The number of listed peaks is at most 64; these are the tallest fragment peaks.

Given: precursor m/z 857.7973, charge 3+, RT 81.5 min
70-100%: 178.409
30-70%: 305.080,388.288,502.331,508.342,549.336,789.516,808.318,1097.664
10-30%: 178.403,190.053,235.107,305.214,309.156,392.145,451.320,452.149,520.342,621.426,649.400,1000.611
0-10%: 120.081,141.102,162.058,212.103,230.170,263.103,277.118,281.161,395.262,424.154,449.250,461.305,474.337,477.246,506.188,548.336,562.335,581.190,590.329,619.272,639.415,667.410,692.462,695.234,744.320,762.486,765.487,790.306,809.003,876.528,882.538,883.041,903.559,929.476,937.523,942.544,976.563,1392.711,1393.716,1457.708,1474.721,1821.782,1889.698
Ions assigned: [(120.081, "Imm-F"), (162.058, "a1"), (190.053, "b1"), (212.103, "int. PN"), (235.107, "int. FS"), (263.103, "int. DF"), (277.118, "int. FE"), (305.080, "b2"), (305.214, "intact tag"), (309.156, "int. PPN"), (392.145, "int. DFE"), (395.262, "y5++"), (424.154, "a3"), (451.320, "y1"), (452.149, "b3"), (477.246, "int. PPNPA"), (502.331, "int. SK(tmtpro)-H2O"), (506.188, "int. DFEN"), (508.342, "y2"), (520.342, "int. SK(tmtpro)"), (549.336, "y8++"), (581.190, "b4"), (590.329, "int. PPNPAL"), (621.426, "y3"), (649.400, "int. FSK(tmtpro)-H2O"), (667.410, "int. FSK(tmtpro)"), (692.462, "y4"), (695.234, "b5"), (744.320, "b6-CH4SO"), (765.487, "y9++"), (789.516, "y5"), (790.306, "b6-H2O"), (808.318, "b6"), (809.003, "y10++"), (882.538, "y11++"), (883.041, "y11++ M+1"), (903.559, "y6"), (1000.611, "y7"), (1097.664, "y8"), (1474.721, "b9")]
Likeliest peptide: (ac)-M(ox)DFENLFSK(tmtpro)PPNPALGK(tmtpro)
Est. probability: 99%
Other possibilities: none close
Theoretical neutral mass: 2570.3700 Da
Bonds covered: 16 of 16
Order not fixed by the main ion series: none

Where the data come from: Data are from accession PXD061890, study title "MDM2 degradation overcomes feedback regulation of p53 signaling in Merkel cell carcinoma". The sample comes from Homo sapiens. The enzyme used for digestion was trypsin. Acquisition: HCD on Orbitrap Fusion Lumos.